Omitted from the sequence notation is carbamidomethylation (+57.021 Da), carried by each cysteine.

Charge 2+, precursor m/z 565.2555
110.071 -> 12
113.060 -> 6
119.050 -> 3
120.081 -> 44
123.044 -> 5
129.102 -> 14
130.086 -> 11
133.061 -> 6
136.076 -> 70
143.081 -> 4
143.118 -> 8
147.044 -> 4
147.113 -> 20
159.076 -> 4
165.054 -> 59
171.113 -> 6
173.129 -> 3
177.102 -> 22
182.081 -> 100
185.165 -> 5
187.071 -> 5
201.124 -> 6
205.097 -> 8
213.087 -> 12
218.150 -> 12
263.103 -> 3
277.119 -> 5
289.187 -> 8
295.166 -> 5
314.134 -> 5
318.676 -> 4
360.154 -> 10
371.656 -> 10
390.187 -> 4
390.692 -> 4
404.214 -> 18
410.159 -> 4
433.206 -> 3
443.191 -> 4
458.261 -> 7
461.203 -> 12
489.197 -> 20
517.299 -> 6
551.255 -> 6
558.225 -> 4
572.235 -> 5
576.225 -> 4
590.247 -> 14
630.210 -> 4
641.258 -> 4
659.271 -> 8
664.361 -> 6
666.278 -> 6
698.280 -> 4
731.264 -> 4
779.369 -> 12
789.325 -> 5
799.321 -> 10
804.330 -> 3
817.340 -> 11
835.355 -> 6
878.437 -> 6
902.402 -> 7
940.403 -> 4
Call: TPDFESTGLY
Probability correct: 99%
Modifications: none
Matched intensity: 49%
Cleavages seen: 5 of 9
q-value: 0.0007
Protein: Glycine amidinotransferase, mitochondrial (GATM, P50440)
Protein's organism: Homo sapiens
Measured neutral mass: 1128.496 Da
Specificity: one end was not made by the enzyme
Order not shown by the fragments: T1-D3, S6-G8
Peaks accounted for:
120.081  immonium F
136.076  immonium Y
159.076  int TG
171.113  a2
182.081  y1
213.087  int PD
263.103  int DF
277.119  int FE
295.166  y2
314.134  b3
360.154  int PDF
433.206  a4
443.191  b4-H2O
461.203  b4
489.197  int PDFE
572.235  b5-H2O
590.247  b5
659.271  b6-H2O
817.340  b8-H2O
835.355  b8

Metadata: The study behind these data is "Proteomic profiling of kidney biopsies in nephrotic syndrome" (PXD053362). Taxon: Homo sapiens. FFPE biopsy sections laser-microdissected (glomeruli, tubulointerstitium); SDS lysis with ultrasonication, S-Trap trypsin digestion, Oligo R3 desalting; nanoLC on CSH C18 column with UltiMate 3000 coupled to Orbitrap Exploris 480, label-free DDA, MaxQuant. Sample conditions: material: laser-microdissected kidney biopsy tissue (FFPE); clinical group: idiopathic nephrotic syndrome. The peptides result from digestion with trypsin. Spectra from Orbitrap Exploris 480, fragmentation method HCD.